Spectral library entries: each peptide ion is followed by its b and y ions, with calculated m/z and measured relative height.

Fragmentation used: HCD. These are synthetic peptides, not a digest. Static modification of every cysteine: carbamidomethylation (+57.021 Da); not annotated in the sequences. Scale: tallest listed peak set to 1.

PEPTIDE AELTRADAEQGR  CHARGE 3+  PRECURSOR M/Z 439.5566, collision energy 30
175.119|0.030 y1
201.087|0.130 b2
232.140|0.020 y2
360.199|0.070 y3
451.726|0.030 y8 2+
489.242|0.020 y4
502.249|0.240 y9 2+
558.791|1.000 y10 2+
560.279|0.070 y5
623.313|0.210 y11 2+
675.306|0.020 y6
746.343|0.020 y7
757.384|0.030 b7

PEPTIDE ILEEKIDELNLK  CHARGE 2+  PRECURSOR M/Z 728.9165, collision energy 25
147.113|0.167 y1
227.175|0.667 b2
260.197|0.167 y2
356.218|0.333 b3
485.261|0.167 b4
487.324|0.167 y4
551.311|0.167 y9 2+
615.832|1.000 y10 2+
672.374|0.833 y11 2+
726.440|0.167 b6
731.393|0.500 y6
841.467|0.167 b7
844.477|0.667 y7
972.572|0.333 y8
1101.615|0.333 y9
1230.658|0.500 y10

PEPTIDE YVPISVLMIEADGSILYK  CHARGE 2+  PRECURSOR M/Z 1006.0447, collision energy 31
147.113|0.300 y1
263.139|0.410 b2
310.176|0.430 y2
423.260|0.440 y3
536.344|0.210 y4
560.308|0.170 b5
623.376|0.230 y5
680.398|0.500 y6
795.425|0.420 y7
866.462|0.540 y8
874.979|0.200 y16 2+
995.504|0.840 y9
1108.589|0.980 y10
1239.629|1.000 y11
1352.713|0.790 y12
1451.781|0.220 y13
1538.813|0.580 y14
1748.950|0.150 y16

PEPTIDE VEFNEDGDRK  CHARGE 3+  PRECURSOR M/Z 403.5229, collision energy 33
147.113|0.050 y1
152.111|0.080 y2 2+
229.118|0.370 b2
238.135|0.110 y4 2+
295.648|0.050 y5 2+
303.214|0.490 y2
360.170|0.080 y6 2+
376.187|0.040 b3
417.191|0.270 y7 2+
418.241|0.060 y3
475.262|1.000 y4
490.230|0.020 b4
490.725|0.240 y8 2+
555.247|0.110 y9 2+
590.289|0.830 y5
719.332|0.710 y6
833.375|0.670 y7
980.443|0.020 y8

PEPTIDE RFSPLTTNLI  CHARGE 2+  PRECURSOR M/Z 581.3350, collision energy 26
132.102|0.080 y1
245.186|0.150 y2
304.177|0.020 b2
351.700|0.110 b6 2+
359.229|0.020 y3
391.209|0.100 b3
402.224|0.020 b7 2+
459.246|0.100 b8 2+
460.277|0.020 y4
515.788|0.490 b9 2+
561.324|0.010 y5
601.346|0.290 b5
702.393|0.330 b6
771.461|0.030 y7
803.441|0.200 b7
917.484|1.000 b8
1030.568|0.240 b9

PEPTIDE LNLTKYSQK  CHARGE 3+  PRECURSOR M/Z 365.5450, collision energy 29
147.113|1.000 y1
228.134|0.230 b2
341.218|0.080 b3
362.203|0.200 y3
377.708|0.170 y6 2+
434.250|0.230 y7 2+
491.272|0.350 y8 2+
525.267|0.420 y4
653.362|0.230 y5
754.409|0.490 y6

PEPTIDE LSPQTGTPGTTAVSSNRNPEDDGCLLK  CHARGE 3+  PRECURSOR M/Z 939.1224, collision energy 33
147.113|0.224 y1
201.123|0.047 b2
260.197|0.235 y2
373.281|0.118 y3
527.282|0.106 b5
533.312|0.047 y4
590.333|0.494 y5
685.352|0.024 b7
705.360|0.294 y6
759.354|0.047 y13 2+
802.870|0.082 y14 2+
820.387|0.094 y7
852.404|0.106 y15 2+
887.923|0.059 y16 2+
938.447|0.082 y17 2+
949.430|0.024 y8
988.971|0.059 y18 2+
1017.481|0.094 y19 2+
1046.482|0.153 y9
1066.008|1.000 y20 2+
1116.532|0.071 y21 2+
1145.042|0.235 y22 2+
1160.525|0.047 y10
1195.566|0.341 y23 2+
1259.596|0.047 y24 2+
1517.701|0.024 y13
1604.733|0.094 y14
1703.802|0.035 y15

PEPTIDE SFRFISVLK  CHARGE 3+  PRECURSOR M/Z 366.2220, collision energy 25
147.113|0.377 y1
196.108|0.029 b3 2+
223.652|0.043 y4 2+
235.108|0.058 b2
260.197|0.609 y2
269.642|0.043 b4 2+
326.184|0.014 b5 2+
359.265|0.145 y3
369.700|0.029 b6 2+
391.209|0.304 b3
431.779|0.420 y7 2+
446.297|1.000 y4
505.313|0.406 y8 2+
538.277|0.522 b4
559.381|0.043 y5
651.361|0.116 b5
738.393|0.072 b6
837.462|0.029 b7

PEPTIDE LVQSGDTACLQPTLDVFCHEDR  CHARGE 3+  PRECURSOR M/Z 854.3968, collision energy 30
175.119|0.130 y1
213.160|0.220 b2
290.146|0.100 y2
341.218|0.140 b3
419.188|0.050 y3
428.250|0.020 b4
432.177|0.060 y6 2+
481.711|0.040 y7 2+
556.247|0.110 y4
595.767|0.060 y9 2+
646.290|0.050 y10 2+
694.817|0.500 y11 2+
701.346|0.010 b7
716.278|0.140 y5
758.846|0.020 y12 2+
863.346|0.250 y6
895.403|0.080 y14 2+
930.922|0.060 y15 2+
932.414|0.040 b9
962.415|0.230 y7
981.446|0.050 y16 2+
1045.498|0.020 b10
1067.470|0.050 y18 2+
1077.442|0.210 y8
1110.986|0.120 y19 2+
1175.015|0.020 y20 2+
1190.526|0.090 y9
1291.574|0.090 y10
1388.626|1.000 y11
1516.685|0.080 y12

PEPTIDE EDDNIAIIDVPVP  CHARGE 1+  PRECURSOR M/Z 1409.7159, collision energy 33
215.139|0.080 y2
312.192|0.170 y3
360.104|0.110 b3
474.147|0.510 b4
587.231|0.780 b5
658.268|1.000 b6
771.352|0.570 b7
884.436|0.110 b8

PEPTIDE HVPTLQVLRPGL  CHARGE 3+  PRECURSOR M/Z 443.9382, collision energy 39
132.102|0.320 y1
189.123|0.050 y2
218.121|0.270 b4 2+
237.135|1.000 b2
286.176|0.340 y3
435.235|0.250 b4
442.277|0.210 y4
548.319|0.080 b5
555.361|0.540 y5
654.430|0.470 y6
676.378|0.070 b6
782.488|0.140 y7

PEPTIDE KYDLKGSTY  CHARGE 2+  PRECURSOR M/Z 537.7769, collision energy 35
182.081|1.000 y1
283.129|0.400 y2
292.166|0.133 b2
407.193|0.133 b3
447.240|0.067 b8 2+
520.277|0.233 b4
555.277|0.267 y5
648.372|0.067 b5
668.361|0.200 y6
705.393|0.033 b6
783.388|0.333 y7
792.425|0.033 b7
893.473|0.033 b8
946.452|0.333 y8